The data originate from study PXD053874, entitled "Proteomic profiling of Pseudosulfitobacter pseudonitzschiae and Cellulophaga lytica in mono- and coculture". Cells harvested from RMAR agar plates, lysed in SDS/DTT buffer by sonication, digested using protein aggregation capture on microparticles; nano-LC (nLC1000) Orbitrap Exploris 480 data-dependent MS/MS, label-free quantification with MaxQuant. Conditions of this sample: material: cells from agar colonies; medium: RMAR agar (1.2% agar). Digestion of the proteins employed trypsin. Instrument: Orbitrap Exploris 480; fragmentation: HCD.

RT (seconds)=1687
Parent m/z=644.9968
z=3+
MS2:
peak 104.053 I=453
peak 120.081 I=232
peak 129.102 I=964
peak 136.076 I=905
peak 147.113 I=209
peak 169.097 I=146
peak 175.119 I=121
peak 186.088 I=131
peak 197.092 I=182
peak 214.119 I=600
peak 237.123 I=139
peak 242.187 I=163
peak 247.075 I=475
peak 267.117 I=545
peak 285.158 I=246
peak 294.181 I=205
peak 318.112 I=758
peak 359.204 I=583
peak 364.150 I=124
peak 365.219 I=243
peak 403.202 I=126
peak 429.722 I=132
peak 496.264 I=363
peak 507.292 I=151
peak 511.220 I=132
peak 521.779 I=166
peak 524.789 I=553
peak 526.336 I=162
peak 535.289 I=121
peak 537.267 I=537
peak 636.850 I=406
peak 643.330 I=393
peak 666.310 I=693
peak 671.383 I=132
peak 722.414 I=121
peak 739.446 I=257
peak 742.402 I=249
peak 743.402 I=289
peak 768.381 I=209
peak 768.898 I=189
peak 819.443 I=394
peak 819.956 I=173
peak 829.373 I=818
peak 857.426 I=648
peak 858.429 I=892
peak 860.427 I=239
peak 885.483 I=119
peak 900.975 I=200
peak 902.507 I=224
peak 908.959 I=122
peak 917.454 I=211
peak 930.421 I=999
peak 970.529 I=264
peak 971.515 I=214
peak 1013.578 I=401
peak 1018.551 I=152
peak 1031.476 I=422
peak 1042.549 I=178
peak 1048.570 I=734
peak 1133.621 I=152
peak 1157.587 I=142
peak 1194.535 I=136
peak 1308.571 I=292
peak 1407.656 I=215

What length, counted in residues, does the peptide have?
Residues: 17.

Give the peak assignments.
147.11 = y1 +K, 294.18 = y2 +F, 365.22 = y3 +A, 537.27 = y5 +GD, 666.31 = y6 +E, 829.37 = y7 +Y, 930.42 = y8 +T, 1031.48 = y9 +T, 1194.54 = y10 +Y, 1308.57 = y11 +N, 1407.66 = y12 +V, 768.38 = y13²⁺ +K, 860.43 = y15²⁺ +AL, 917.45 = y16²⁺ +N, 214.12 = b2 +VN, 285.16 = b3 +A, 526.34 = b5 +LK, 739.45 = b7 +VN, 902.51 = b8 +Y, 129.10 = y1-H2O, 197.09 = b2-NH3, 722.41 = b7-NH3, 885.48 = b8-NH3, 186.09 = int NA, 242.19 = int LK, 120.08 = imm F, 136.08 = imm Y

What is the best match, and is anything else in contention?
VNALKVNYTTYEGDAFK - 0.99
Looks chimeric with: MDAIDVFHPSR, charge 2, m/z 644.31; its peaks: 175.12 = y1, 247.08 = b2, 318.11 = b3, 359.20 = y3, 496.26 = y4, 643.33 = y5, 742.40 = y6, 857.43 = y7